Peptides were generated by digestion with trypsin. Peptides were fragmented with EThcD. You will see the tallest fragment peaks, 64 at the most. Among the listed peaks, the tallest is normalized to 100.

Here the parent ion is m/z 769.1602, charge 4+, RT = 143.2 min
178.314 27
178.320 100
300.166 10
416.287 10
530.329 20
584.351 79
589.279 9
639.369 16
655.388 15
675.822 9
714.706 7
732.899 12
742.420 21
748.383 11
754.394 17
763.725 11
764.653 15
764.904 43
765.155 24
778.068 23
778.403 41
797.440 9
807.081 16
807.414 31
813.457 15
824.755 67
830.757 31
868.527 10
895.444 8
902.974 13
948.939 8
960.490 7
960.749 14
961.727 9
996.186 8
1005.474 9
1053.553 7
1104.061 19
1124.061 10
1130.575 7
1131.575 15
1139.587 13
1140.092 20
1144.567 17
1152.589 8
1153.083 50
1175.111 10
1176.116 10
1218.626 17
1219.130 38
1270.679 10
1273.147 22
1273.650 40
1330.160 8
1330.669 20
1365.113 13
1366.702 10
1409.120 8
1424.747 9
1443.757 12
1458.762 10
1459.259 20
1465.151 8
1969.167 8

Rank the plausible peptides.
ATLLNQPIDWTQLDHVTAATAASAPQLAR
P(correct): 99%

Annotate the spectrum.
c4 416.287, c5 530.329, y5 584.351, z6 639.369, y6 655.388, y15^2 732.899, y7 742.420, p-H2O^4 764.653, p-NH3^4 764.904, p-NH3^4 13C 765.155, z8 797.440, y8 813.457, c8 868.527, z18^2 902.974, z28^3 996.186, c19^2 1053.553, c21^2 1139.587, c21^2 13C 1140.092, c22^2 1175.111, c23^2 1218.626, c23^2 13C 1219.130, c11 1270.679, z24^2 1273.147, z24^2 13C 1273.650, z25^2 1330.160, z25^2 13C 1330.669, c26^2 1366.702, c28^2 1458.762, c28^2 13C 1459.259

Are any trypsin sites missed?
Zero.

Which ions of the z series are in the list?
z6, z8, z18, z24, z25 and z28.